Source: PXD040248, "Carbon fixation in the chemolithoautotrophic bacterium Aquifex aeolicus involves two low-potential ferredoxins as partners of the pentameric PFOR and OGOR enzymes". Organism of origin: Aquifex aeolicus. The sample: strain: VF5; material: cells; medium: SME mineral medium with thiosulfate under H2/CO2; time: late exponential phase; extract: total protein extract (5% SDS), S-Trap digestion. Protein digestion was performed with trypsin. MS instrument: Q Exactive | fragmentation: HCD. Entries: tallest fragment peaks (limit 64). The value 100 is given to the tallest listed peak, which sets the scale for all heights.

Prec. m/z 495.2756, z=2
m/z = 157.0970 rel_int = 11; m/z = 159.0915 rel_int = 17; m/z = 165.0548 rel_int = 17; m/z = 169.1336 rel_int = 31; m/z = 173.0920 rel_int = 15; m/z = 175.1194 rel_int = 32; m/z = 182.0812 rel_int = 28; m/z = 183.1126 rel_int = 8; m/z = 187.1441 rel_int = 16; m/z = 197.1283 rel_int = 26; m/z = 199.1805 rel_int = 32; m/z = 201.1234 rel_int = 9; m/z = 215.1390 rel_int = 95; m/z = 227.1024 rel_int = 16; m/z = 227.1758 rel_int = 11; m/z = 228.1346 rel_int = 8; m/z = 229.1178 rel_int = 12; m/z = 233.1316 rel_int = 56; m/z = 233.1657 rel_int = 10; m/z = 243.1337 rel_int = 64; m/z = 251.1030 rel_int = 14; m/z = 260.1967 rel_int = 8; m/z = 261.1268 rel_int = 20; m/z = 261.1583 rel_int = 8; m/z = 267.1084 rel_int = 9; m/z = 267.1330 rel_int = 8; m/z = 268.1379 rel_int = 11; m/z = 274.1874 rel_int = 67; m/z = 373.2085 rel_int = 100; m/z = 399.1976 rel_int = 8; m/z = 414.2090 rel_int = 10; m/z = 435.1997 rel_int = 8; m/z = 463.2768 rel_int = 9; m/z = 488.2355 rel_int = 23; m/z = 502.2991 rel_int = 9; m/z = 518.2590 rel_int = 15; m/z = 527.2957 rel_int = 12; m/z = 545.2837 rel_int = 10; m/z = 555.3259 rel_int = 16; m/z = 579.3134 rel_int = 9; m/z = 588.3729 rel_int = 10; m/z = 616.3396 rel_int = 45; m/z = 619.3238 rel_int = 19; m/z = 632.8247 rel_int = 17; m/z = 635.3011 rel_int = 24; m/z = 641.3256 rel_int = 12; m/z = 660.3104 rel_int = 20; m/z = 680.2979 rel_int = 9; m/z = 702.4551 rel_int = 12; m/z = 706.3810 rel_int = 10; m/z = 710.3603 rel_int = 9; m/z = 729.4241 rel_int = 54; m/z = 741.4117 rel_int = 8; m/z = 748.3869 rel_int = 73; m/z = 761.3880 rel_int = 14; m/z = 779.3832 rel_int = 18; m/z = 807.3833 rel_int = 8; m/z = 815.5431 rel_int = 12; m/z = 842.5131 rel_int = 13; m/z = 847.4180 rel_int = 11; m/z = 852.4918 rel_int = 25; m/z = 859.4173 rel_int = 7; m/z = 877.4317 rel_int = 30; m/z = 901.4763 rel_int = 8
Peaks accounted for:
175.1194 → y1
274.1874 → y2
502.2991 → y4
616.3396 → y5
729.4241 → y6
842.5131 → y7
261.1268 → b2
197.1283 → b2-CH4SO
233.1316 → a2
463.2768 → parent-CH4SO^2+
Matches:
#1 M(+15.99)LLNLDVR - confident, 99%
Formula: C42H76N12O13S; Calculated mass: 988.5376 Da; Precursor mass error: -0.9 ppm; Matched intensity: 24%; Backbone bonds with an ion: 6 of 7; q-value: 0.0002; Precursor neutral mass: 988.537 Da; Order not fixed by the main ion series: L5-D6
Probable second peptide in the scan: LELFDPEK (2+, m/z 495.76): b2 243.1337, y3 373.2085, y4 488.2355, y5 635.3011, y6 748.3869, y7 877.4317